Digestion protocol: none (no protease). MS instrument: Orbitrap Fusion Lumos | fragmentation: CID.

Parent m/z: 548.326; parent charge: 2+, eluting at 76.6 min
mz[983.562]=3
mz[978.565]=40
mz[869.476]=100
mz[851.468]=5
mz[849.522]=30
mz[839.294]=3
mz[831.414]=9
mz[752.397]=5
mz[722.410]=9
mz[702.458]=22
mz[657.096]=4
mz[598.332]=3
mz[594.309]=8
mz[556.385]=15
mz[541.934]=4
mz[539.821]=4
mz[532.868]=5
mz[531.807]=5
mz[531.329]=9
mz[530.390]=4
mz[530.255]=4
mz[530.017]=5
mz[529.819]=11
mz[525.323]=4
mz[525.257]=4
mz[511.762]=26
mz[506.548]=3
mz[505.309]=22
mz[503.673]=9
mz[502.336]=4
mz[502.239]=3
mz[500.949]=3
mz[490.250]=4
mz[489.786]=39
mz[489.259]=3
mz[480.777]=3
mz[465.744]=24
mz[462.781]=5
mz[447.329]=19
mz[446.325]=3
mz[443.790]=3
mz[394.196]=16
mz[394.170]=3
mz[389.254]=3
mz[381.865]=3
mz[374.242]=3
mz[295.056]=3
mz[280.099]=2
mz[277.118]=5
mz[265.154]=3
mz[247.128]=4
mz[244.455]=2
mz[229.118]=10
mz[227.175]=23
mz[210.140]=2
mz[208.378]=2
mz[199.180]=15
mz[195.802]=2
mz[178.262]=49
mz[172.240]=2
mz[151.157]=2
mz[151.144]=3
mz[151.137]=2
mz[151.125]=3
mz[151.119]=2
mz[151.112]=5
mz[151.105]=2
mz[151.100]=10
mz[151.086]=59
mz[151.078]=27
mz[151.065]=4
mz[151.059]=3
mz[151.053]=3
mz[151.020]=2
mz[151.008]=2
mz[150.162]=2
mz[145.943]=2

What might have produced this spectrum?
ILFKSIFEV (0.99)

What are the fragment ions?
  869.476 y7+
  978.565 b8+
  489.786 b8++
  849.522 b7+
  227.175 b2+
  702.458 b6+
  394.196 y3+
  199.180 a2+
  229.118 y2-H2O+
  722.410 y6+
  594.309 y5+
  277.118 int FE
  851.468 y7-H2O+
  247.128 y2+
  502.336 b4+
  374.242 b3+
  389.254 int LFK
  480.777 b8-H2O++

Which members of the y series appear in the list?
y2, y3, y5, y6 and y7.

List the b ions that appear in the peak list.
b2, b3, b4, b6, b7 and b8.

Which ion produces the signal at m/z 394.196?
The ion y3+ gives the peak at m/z 394.196; it corresponds to the last 3 residues (FEV), charge 1+.

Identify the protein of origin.
Gap junction alpha-1 protein (GJA1, P17302), residues 159 to 167.